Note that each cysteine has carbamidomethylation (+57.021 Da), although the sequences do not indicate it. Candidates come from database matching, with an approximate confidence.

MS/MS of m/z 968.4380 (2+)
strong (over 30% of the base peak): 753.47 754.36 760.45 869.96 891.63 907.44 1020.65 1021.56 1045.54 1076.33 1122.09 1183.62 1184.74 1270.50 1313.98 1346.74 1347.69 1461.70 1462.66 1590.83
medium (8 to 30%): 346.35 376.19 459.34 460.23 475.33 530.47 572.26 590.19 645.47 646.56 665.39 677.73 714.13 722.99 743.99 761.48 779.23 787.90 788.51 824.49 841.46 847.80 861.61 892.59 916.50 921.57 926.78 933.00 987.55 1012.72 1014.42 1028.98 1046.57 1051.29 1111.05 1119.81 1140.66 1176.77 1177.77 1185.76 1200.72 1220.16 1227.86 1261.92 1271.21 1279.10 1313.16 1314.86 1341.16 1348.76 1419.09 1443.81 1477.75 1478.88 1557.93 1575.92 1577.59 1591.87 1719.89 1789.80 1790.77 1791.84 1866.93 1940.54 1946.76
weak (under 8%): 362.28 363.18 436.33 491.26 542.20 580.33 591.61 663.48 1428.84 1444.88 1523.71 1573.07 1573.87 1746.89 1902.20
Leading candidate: [Acetyl]-TAFIDYYEMDDALQAK (85%)
Chemical formula: C87H126N18O30S
Calculated monoisotopic mass: 1934.8608 Da
Error: +0.3 ppm
Share of listed intensity explained: 38%
Bond coverage: 13 of 15
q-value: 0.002
Neutral mass: 1934.861 Da
Stretches of unproven order: T1-A2, Q14-A15
Marked peaks: y(10) (1183.62); y(10) 13C (1184.74); y(9) (1020.65); y(8) (891.63); b(13) (1590.83); y(12) (1461.70); y(7) (760.45); y(11) (1346.74); b(6) (753.47); y(11) 13C (1347.69); b(8) (1045.54); b(8) 13C (1046.57); y(8) 13C (892.59); b(7) (916.50); b(15) 13C (1790.77); b(12) (1477.75); b(13) 13C (1591.87); b(15) (1789.80); y(5) (530.47); y(6) (645.47); y(13)^2 (787.90); y(14)^2 (861.61); y(7) 13C (761.48); y(4) (459.34); b(4) (475.33); y(3) (346.35); b(3) (362.28)

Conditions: In terms of species, the sample is from Arabidopsis thaliana. Proteins were digested with trypsin. The experiment used LTQ Orbitrap Velos as its mass spectrometer. Fragment tolerance: 0.5 m/z.